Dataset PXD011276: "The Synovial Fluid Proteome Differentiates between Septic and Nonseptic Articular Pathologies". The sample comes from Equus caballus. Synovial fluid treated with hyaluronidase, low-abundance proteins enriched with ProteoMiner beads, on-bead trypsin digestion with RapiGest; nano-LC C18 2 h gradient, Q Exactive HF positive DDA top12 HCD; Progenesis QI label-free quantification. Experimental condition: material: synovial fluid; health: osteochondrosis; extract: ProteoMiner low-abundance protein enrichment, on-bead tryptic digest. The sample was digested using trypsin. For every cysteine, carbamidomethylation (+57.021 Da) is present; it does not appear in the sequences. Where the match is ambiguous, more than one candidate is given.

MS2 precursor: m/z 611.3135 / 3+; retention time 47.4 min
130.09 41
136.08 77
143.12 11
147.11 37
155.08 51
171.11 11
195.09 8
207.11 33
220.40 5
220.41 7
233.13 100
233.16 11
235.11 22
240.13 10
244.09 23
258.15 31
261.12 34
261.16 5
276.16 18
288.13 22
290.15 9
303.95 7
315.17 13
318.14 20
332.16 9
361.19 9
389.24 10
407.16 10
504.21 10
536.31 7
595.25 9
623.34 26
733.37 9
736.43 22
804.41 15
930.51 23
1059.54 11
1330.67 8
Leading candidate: LGPYAGDVEGHLSFLEK
Chance of being right: 0.99
Mods: none; Formula: C84H126N20O26; Calculated mass: 1830.9152 Da; Error: +1.9 ppm; Share of listed intensity explained: 85%; Bonds covered: 10 of 16; Protein: Apolipoprotein A-IV (APOA4, F6RZ27); Residues: 332-348; Taxon: Equus caballus; Measured neutral mass: 1830.919 Da; Residues the ladder does not order: L1-G2, P3-A5, G6-V8, G10-H11
Identified fragments: y1 +K = 147.11; y2 +E = 276.16; y3 +L = 389.24; y4 +F = 536.31; y5 +S = 623.34; y6 +L = 736.43; y8 +GH = 930.51; y9 +E = 1059.54; y12 +GDV = 1330.67; b2 +LG = 171.11; y1-NH3 = 130.09; y2-H2O = 258.15; a2 = 143.12; internal-GP = 155.08; internal-GH = 195.09; internal-YA-CO = 207.11; internal-PY-CO = 233.13; internal-FL-CO = 233.16; internal-YA = 235.11; internal-AGD = 244.09; internal-PY = 261.12; internal-FL = 261.16; internal-GPY = 318.14; internal-PYA = 332.16; internal-YAGD = 407.16; internal-PYAGD = 504.21; immonium Y = 136.08